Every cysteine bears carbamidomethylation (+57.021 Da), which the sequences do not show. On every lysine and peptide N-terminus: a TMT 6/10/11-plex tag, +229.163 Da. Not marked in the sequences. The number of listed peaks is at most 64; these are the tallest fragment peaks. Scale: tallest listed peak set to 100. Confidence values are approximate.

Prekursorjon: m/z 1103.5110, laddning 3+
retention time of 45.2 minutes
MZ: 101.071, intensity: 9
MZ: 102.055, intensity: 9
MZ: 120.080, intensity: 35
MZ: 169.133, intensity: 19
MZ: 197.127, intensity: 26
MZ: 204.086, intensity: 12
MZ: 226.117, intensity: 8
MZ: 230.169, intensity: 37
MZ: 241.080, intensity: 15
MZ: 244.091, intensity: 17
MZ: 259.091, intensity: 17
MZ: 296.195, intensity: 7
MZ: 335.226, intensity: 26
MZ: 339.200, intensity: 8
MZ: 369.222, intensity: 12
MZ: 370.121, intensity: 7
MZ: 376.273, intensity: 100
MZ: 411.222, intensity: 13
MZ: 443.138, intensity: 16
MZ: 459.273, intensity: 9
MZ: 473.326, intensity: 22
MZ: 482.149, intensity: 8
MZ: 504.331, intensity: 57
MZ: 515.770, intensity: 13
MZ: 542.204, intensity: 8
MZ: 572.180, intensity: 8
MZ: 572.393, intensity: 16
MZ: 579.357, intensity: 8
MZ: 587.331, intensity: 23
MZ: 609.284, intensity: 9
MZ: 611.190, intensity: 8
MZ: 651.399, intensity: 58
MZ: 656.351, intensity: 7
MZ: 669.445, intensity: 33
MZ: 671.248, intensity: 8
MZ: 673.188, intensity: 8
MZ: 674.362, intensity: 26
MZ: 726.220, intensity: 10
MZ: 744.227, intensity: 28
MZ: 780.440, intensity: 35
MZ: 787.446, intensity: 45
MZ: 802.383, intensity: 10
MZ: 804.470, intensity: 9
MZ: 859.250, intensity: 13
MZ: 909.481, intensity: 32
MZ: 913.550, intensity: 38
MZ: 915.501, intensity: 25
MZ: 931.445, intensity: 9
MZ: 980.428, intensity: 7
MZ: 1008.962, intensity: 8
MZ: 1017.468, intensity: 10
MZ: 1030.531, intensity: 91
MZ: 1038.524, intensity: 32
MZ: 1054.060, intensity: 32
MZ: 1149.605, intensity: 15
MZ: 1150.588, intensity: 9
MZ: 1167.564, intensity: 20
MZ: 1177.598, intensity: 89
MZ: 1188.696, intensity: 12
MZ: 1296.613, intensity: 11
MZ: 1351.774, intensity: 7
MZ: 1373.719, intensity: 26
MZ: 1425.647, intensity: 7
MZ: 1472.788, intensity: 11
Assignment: TQQSLQDFPVVDS(+79.97)EEEEEEEFQK [firm, 99%]
Monoisotopic mass: 3307.5063 Da | Error: +1.5 ppm | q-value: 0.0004 | From protein: Tuftelin-interacting protein 11 (tfip11, Q6DI35) | Protein positions: 197-219 | Organism: Danio rerio | Order not shown by the fragments: T1-Q2, P9-V10, D12-E14
Ion assignments:
MZ: 101.071, intensity: 9, ann: imm. Q
MZ: 102.055, intensity: 9, ann: imm. E
MZ: 120.080, intensity: 35, ann: imm. F
MZ: 169.133, intensity: 19, ann: int PV-CO
MZ: 197.127, intensity: 26, ann: int PV
MZ: 204.086, intensity: 12, ann: unknown
MZ: 226.117, intensity: 8, ann: unknown
MZ: 230.169, intensity: 37, ann: intact tag
MZ: 241.080, intensity: 15, ann: int EE-H2O
MZ: 244.091, intensity: 17, ann: int QD
MZ: 259.091, intensity: 17, ann: int EE
MZ: 296.195, intensity: 7, ann: int PVV
MZ: 335.226, intensity: 26, ann: unknown
MZ: 339.200, intensity: 8, ann: unknown
MZ: 369.222, intensity: 12, ann: unknown
MZ: 370.121, intensity: 7, ann: unknown
MZ: 376.273, intensity: 100, ann: y1
MZ: 411.222, intensity: 13, ann: int PVVD
MZ: 443.138, intensity: 16, ann: unknown
MZ: 459.273, intensity: 9, ann: b2
MZ: 473.326, intensity: 22, ann: unknown
MZ: 482.149, intensity: 8, ann: unknown
MZ: 504.331, intensity: 57, ann: y2
MZ: 515.770, intensity: 13, ann: unknown
MZ: 542.204, intensity: 8, ann: unknown
MZ: 572.180, intensity: 8, ann: unknown
MZ: 572.393, intensity: 16, ann: unknown
MZ: 579.357, intensity: 8, ann: unknown
MZ: 587.331, intensity: 23, ann: b3
MZ: 609.284, intensity: 9, ann: unknown
MZ: 611.190, intensity: 8, ann: unknown
MZ: 651.399, intensity: 58, ann: y3
MZ: 656.351, intensity: 7, ann: b4-H2O
MZ: 669.445, intensity: 33, ann: unknown
MZ: 671.248, intensity: 8, ann: unknown
MZ: 673.188, intensity: 8, ann: unknown
MZ: 674.362, intensity: 26, ann: b4
MZ: 726.220, intensity: 10, ann: unknown
MZ: 744.227, intensity: 28, ann: unknown
MZ: 780.440, intensity: 35, ann: y4
MZ: 787.446, intensity: 45, ann: b5
MZ: 802.383, intensity: 10, ann: unknown
MZ: 804.470, intensity: 9, ann: unknown
MZ: 859.250, intensity: 13, ann: unknown
MZ: 909.481, intensity: 32, ann: y5
MZ: 913.550, intensity: 38, ann: unknown
MZ: 915.501, intensity: 25, ann: b6
MZ: 931.445, intensity: 9, ann: unknown
MZ: 980.428, intensity: 7, ann: unknown
MZ: 1008.962, intensity: 8, ann: unknown
MZ: 1017.468, intensity: 10, ann: y15-H3PO4^2
MZ: 1030.531, intensity: 91, ann: b7
MZ: 1038.524, intensity: 32, ann: y6
MZ: 1054.060, intensity: 32, ann: unknown
MZ: 1149.605, intensity: 15, ann: a8
MZ: 1150.588, intensity: 9, ann: unknown
MZ: 1167.564, intensity: 20, ann: y7
MZ: 1177.598, intensity: 89, ann: b8
MZ: 1188.696, intensity: 12, ann: unknown
MZ: 1296.613, intensity: 11, ann: y8
MZ: 1351.774, intensity: 7, ann: unknown
MZ: 1373.719, intensity: 26, ann: b10
MZ: 1425.647, intensity: 7, ann: y9
MZ: 1472.788, intensity: 11, ann: b11

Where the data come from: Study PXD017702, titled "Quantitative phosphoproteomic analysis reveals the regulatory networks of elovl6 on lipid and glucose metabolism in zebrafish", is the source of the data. organism=Danio rerio. Recorded for this sample: material: liver; extract: IMAC phosphopeptide enrichment; tmt mix: wild type and elovl6 knockout livers. Enzymatic digestion was performed using trypsin. Fragmentation by HCD; spectra measured on Q Exactive Plus.